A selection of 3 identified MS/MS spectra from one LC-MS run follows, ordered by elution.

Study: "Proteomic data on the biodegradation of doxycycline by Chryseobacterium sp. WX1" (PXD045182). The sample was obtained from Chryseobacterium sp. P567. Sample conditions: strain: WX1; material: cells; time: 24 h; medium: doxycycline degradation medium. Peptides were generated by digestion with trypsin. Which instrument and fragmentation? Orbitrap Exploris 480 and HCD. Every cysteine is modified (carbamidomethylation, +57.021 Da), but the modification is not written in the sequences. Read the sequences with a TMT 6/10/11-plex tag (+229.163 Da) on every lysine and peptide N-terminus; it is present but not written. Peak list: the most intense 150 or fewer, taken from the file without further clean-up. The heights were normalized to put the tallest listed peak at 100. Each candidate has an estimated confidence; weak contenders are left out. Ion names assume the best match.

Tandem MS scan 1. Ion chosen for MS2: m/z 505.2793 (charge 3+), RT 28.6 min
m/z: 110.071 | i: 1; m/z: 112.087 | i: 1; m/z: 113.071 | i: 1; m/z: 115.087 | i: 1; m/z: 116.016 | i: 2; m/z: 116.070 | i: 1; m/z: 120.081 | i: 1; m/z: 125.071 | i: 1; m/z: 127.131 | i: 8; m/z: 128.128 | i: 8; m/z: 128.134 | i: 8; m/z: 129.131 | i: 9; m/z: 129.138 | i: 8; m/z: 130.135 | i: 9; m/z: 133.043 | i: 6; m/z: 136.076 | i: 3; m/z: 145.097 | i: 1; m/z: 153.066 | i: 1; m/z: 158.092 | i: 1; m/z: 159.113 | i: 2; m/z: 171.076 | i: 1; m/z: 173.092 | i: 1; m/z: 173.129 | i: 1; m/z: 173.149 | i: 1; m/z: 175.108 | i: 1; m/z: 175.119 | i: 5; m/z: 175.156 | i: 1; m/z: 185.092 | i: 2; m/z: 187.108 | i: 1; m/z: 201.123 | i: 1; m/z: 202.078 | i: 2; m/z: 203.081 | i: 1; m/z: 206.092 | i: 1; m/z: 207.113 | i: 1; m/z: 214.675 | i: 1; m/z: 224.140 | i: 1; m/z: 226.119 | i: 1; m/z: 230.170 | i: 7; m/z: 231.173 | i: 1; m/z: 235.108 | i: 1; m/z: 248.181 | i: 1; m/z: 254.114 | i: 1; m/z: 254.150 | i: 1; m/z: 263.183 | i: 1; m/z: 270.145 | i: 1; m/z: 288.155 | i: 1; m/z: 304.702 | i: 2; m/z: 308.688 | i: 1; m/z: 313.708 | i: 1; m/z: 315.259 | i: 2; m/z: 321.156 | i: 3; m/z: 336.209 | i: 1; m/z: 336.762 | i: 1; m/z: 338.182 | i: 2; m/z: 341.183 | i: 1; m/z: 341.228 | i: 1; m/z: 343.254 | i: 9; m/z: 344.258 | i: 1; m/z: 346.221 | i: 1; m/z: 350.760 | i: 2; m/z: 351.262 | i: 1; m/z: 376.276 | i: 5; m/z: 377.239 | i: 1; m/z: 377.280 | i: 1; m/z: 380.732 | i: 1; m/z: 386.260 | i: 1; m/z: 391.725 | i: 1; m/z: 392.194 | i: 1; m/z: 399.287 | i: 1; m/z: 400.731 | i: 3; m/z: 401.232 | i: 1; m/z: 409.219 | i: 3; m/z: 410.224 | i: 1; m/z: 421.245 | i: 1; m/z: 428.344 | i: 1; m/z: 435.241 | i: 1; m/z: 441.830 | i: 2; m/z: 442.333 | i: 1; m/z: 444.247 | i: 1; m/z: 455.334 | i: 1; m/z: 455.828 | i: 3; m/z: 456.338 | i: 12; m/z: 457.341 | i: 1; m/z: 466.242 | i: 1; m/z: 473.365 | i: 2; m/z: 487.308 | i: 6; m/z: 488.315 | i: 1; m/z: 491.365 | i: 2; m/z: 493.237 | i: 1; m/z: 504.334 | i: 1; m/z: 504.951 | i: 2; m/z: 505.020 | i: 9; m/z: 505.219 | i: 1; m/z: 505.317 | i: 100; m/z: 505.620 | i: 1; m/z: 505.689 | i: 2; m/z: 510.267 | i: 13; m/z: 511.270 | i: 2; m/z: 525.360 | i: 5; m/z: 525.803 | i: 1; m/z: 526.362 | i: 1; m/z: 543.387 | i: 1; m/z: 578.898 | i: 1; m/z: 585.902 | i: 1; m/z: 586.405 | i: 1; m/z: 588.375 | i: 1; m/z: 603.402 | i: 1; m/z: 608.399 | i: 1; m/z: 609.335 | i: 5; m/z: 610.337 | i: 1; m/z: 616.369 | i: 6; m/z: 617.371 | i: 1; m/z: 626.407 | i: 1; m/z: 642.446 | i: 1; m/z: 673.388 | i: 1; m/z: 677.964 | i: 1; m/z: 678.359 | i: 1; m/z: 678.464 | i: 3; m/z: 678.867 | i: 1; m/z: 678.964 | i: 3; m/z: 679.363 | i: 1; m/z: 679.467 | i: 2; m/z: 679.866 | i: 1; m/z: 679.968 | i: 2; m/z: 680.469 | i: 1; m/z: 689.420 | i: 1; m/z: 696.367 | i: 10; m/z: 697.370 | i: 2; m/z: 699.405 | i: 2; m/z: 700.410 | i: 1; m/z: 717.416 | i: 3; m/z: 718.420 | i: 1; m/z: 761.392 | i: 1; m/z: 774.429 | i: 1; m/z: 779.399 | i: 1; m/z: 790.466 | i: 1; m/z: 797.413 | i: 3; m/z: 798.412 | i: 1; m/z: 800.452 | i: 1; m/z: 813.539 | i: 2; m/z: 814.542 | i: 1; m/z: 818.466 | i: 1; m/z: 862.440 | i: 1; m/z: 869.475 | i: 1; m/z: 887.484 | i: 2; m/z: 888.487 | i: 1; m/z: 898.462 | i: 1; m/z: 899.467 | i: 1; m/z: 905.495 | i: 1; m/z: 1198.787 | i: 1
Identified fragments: y1 +R = 175.119; y2 +Y = 338.182; y3 +A = 409.219; y4 +T = 510.267; y5 +V = 609.335; y6 +S = 696.367; y7 +T = 797.413; y8 +T = 898.462; b1 +I = 343.254; b2 +I = 456.338; b3 +C = 616.369; b4 +T = 717.416; b5 +T = 818.466; b6 +S = 905.495; y1-NH3 = 158.092; y2-NH3 = 321.156; y3-NH3 = 392.194; y4-NH3 = 493.237; y6-H2O = 678.359; y7-H2O = 779.399; b4-H2O = 699.405; b5-H2O = 800.452; b6-H2O = 887.484; a1 = 315.259; a2 = 428.344; a3 = 588.375; a4 = 689.420; a5 = 790.466; internal-TA-CO = 145.097; internal-SV-CO = 159.113; internal-TA = 173.092; internal-VT-CO = 173.129; internal-SV = 187.108; internal-VT = 201.123; internal-AY-CO = 207.113; internal-AY = 235.108; internal-TSV-H2O = 270.145; internal-TSV = 288.155; imm R-NH3 = 112.087; imm C(cam) = 133.043; imm Y = 136.076; tag ion = 230.170; reporter ion = 127.131; reporter ion = 128.128; reporter ion = 128.134; reporter ion = 129.131; reporter ion = 129.138; reporter ion = 130.135; tag ion isotope = 231.173; b1 isotope = 344.258; y3 isotope = 410.224; b2 isotope = 457.341; y4 isotope = 511.270; y5 isotope = 610.337; b3 isotope = 617.371; y6 isotope = 697.370; b4-H2O isotope = 700.410; b4 isotope = 718.420; y7 isotope = 798.412; b6-H2O isotope = 888.487; y8 isotope = 899.467
Peptide: IICTTSVTAYR
Probability correct: 99%

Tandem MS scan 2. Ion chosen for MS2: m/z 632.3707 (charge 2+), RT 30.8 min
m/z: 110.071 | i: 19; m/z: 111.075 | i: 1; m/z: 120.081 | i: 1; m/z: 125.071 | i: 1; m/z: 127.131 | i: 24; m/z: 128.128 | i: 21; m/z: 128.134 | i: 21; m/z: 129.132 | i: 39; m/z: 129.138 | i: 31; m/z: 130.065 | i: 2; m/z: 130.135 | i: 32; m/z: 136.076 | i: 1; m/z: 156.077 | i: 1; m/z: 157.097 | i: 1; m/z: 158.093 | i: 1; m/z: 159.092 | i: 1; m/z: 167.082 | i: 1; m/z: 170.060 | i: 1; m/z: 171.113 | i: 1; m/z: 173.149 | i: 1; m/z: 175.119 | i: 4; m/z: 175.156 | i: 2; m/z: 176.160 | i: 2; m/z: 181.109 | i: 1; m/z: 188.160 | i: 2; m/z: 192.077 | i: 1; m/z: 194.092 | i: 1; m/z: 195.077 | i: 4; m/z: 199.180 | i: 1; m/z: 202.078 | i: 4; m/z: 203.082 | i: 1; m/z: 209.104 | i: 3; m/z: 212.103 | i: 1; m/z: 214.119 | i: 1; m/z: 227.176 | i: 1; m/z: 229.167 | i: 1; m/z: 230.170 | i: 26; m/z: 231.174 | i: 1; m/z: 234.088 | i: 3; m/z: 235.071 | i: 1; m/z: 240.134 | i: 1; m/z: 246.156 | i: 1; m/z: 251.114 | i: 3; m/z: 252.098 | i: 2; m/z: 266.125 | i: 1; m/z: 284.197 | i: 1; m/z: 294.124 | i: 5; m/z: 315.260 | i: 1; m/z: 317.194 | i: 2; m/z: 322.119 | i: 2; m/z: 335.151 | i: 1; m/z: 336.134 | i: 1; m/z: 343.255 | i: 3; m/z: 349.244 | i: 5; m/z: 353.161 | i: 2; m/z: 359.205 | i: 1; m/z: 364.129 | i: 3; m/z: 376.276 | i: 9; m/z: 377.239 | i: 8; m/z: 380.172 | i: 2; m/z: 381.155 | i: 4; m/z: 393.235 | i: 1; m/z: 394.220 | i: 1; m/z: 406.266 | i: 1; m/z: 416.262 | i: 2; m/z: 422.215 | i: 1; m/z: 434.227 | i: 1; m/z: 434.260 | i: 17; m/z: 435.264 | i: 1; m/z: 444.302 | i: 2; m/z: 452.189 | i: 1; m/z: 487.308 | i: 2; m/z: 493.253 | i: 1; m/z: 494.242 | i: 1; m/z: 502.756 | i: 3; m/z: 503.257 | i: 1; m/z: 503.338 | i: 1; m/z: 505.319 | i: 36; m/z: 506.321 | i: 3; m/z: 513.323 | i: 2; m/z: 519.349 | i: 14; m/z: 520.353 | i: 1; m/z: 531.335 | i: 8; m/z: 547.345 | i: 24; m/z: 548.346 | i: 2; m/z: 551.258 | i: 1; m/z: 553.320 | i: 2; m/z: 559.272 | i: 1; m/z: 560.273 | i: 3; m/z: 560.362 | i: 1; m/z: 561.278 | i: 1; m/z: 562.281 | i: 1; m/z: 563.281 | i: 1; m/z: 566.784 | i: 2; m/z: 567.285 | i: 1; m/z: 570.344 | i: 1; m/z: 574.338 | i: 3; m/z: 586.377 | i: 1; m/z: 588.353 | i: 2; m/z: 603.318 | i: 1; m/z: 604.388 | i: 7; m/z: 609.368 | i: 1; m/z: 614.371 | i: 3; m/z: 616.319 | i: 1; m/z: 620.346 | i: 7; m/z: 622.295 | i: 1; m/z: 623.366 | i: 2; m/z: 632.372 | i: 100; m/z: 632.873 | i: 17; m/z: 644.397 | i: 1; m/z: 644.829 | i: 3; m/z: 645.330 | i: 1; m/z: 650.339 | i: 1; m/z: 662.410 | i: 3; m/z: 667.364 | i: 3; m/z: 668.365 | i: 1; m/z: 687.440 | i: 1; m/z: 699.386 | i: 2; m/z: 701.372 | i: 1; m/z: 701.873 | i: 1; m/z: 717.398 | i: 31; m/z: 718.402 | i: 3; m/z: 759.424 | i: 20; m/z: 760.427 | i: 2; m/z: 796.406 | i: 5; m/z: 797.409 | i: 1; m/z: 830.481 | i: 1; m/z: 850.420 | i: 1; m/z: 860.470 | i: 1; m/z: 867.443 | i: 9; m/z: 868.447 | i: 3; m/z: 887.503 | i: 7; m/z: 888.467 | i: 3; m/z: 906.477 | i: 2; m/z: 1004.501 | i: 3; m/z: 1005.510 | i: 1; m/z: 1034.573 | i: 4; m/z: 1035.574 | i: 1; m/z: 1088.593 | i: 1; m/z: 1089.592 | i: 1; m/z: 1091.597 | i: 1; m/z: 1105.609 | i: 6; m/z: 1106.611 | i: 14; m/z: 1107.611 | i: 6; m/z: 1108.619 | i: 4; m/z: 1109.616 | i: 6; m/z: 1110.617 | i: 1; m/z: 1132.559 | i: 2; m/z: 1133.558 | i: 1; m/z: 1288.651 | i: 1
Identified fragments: y1 +K = 376.276; y2 +E = 505.319; y3 +D = 620.346; y4 +P = 717.398; y4^2+ = 359.205; y5 +L = 830.481; y6 +G = 887.503; b1 +F = 377.239; b2 +G = 434.260; b3 +L = 547.345; b4 +P = 644.397; b5 +D = 759.424; b6 +E = 888.467; y2-H2O = 487.308; y3-NH3 = 603.318; y4-H2O = 699.386; a1 = 349.244; a2 = 406.266; a3 = 519.349; a6 = 860.470; precursor-H2O^2+ = 623.366; precursor^2+ = 632.372; internal-GL = 171.113; imm F = 120.081; tag ion = 230.170; reporter ion = 127.131; reporter ion = 128.128; reporter ion = 128.134; reporter ion = 129.132; reporter ion = 129.138; reporter ion = 130.135; tag ion isotope = 231.174; b2 isotope = 435.264; y2 isotope = 506.321; a3 isotope = 520.353; b3 isotope = 548.346; precursor^2+ isotope = 632.873; y4 isotope = 718.402; b5 isotope = 760.427
Peptide: FGLPDEK
Probability correct: 90%

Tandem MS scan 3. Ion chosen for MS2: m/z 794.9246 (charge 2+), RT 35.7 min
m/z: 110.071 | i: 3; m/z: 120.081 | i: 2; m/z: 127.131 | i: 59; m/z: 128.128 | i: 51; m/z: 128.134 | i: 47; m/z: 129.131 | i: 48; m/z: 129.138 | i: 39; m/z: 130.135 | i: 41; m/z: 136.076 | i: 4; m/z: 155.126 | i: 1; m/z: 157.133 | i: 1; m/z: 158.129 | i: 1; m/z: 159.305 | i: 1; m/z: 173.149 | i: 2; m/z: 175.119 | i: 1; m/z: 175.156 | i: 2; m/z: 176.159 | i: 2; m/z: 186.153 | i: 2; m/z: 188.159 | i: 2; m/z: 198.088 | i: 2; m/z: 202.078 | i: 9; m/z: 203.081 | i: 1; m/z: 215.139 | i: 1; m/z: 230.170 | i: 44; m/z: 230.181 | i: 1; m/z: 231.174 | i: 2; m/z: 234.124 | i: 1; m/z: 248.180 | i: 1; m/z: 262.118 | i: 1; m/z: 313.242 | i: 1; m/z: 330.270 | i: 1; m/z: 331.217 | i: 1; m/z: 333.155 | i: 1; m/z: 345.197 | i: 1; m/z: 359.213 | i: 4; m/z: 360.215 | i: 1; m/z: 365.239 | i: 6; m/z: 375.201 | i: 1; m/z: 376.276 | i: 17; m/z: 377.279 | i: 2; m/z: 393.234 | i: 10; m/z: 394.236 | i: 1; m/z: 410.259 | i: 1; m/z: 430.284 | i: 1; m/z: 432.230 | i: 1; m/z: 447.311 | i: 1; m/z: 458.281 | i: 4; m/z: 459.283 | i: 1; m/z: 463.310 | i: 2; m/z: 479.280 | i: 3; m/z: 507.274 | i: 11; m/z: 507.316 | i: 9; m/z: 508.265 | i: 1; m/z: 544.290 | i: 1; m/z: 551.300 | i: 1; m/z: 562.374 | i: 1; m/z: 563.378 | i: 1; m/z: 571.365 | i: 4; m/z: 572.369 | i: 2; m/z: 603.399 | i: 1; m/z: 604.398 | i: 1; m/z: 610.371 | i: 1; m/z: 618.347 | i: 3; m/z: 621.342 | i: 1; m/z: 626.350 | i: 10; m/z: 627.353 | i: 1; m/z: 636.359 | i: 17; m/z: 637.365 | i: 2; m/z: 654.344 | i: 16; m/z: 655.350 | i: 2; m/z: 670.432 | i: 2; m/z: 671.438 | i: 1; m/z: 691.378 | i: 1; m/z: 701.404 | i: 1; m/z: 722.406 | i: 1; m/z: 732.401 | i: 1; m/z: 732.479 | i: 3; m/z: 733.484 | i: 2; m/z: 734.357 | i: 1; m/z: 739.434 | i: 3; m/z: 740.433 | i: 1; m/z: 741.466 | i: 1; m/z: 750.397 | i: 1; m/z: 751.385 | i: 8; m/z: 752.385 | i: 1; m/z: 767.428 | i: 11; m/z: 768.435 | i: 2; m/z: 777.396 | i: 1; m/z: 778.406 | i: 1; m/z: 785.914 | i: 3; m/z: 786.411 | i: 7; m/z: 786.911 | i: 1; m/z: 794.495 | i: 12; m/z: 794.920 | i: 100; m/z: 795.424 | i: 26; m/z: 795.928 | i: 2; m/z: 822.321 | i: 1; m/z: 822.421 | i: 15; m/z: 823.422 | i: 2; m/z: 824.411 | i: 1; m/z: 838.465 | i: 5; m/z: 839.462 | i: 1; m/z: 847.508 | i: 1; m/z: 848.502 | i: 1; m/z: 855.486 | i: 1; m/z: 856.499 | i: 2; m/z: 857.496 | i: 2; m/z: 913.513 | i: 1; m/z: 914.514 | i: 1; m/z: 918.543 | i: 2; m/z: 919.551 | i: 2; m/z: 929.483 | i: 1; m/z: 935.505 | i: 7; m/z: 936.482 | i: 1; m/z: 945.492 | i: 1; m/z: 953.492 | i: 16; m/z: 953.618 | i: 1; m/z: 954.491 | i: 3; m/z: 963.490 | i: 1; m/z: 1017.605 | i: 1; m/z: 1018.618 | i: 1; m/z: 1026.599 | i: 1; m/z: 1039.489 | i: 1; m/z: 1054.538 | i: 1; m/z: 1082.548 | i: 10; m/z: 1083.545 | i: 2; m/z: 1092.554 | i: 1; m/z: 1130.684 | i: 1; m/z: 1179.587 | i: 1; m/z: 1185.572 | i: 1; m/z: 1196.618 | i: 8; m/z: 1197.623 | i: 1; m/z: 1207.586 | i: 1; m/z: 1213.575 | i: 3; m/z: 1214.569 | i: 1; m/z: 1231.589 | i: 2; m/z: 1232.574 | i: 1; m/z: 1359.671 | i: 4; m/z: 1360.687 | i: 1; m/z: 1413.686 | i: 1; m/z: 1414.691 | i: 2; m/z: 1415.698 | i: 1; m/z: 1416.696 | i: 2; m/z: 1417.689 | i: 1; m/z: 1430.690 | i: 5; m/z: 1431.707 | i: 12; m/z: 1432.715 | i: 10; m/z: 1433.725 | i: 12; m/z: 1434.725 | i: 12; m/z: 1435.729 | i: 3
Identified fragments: y1 +K = 376.276; y2 +M = 507.316; y3 +E = 636.359; y4 +D = 751.385; y5 +A = 822.421; y6 +I = 935.505; y8 +NF = 1196.618; b1 +Y = 393.234; b2 +N = 507.274; b3 +F = 654.344; b4 +I = 767.428; b5 +A = 838.465; b6 +D = 953.492; b8 +EM = 1213.575; y3-H2O = 618.347; y4-NH3 = 734.357; y8-NH3 = 1179.587; b4-NH3 = 750.397; a1 = 365.239; a2 = 479.280; a3 = 626.350; a4 = 739.434; precursor-H2O^2+ = 785.914; precursor-NH3^2+ = 786.411; precursor^2+ = 794.920; internal-NF-CO = 234.124; internal-NF = 262.118; internal-NFI = 375.201; imm F = 120.081; imm Y = 136.076; tag ion = 230.170; reporter ion = 127.131; reporter ion = 128.128; reporter ion = 128.134; reporter ion = 129.131; reporter ion = 129.138; reporter ion = 130.135; tag ion isotope = 231.174; y1 isotope = 377.279; b1 isotope = 394.236; a3 isotope = 627.353; y3 isotope = 637.365; b3 isotope = 655.350; a4 isotope = 740.433; y4 isotope = 752.385; b4 isotope = 768.435; precursor-NH3^2+ isotope = 786.911; precursor^2+ isotope = 795.424; precursor^2+ 2nd isotope = 795.928; y5 isotope = 823.422; b5 isotope = 839.462; b6 isotope = 954.491; y8 isotope = 1197.623; b8 isotope = 1214.569
Peptide: YNFIADEMK
Probability correct: 99%